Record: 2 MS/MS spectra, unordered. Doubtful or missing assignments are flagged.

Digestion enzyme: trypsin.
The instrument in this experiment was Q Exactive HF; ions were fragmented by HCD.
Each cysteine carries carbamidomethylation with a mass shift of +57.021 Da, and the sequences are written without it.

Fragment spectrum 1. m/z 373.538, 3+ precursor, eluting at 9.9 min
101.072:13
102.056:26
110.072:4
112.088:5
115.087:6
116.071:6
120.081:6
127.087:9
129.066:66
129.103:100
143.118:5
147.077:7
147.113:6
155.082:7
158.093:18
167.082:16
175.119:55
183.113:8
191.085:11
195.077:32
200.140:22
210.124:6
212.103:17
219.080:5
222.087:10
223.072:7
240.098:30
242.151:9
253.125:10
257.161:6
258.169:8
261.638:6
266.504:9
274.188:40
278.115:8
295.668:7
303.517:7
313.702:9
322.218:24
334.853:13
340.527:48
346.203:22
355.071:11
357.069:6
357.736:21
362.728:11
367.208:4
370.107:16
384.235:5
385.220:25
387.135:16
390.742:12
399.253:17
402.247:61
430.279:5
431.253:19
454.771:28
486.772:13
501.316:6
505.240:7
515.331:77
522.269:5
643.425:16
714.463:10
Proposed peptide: QQKTRSDVR at M+1 (low) or QQ(+0.98)KTRSDVR (very low) or Q(+0.98)QKTRSDVR (very low)
Observed mass: 1117.592 Da (M+1 peak)
Explained peaks, assuming the first: 101.072: a1, 112.088: Imm-R-NH3, 158.093: y1-NH3, 175.119: y1, 240.098: b2-NH3, 257.161: y2-NH3, 274.188: y2, 385.220: b3, 431.253: y7^2

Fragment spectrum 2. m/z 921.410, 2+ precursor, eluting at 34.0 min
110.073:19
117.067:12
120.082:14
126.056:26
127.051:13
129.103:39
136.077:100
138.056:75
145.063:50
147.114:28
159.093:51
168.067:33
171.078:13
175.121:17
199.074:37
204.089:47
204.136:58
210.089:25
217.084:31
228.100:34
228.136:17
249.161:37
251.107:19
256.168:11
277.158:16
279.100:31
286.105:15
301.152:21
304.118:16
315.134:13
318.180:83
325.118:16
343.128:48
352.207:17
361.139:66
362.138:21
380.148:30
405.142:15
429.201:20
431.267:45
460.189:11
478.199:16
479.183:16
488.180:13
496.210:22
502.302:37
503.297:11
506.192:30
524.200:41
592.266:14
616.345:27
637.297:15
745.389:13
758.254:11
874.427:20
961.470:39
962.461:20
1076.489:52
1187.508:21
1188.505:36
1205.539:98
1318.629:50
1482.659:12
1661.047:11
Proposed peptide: GSTDFIEDTEENALNGK at M+2 (fairly high)
Theoretical neutral mass: 1838.8170 Da
Bonds covered: 10 of 16
Observed mass: 1840.805 Da (M+2 peak)
Explained peaks: 117.067: a2, 120.082: Imm-F, 127.051: b2-H2O, 129.103: y1-H2O, 145.063: b2, 147.114: y1, 204.136: y2, 228.100: b3-H2O, 286.105: int STD-H2O, 301.152: y3-NH3, 304.118: int STD, 315.134: int ENA, 318.180: y3, 343.128: b4-H2O, 361.139: b4, 429.201: y8-NH3^2, 431.267: y4, 502.302: y5, 616.345: y6, 745.389: y7, 874.427: y8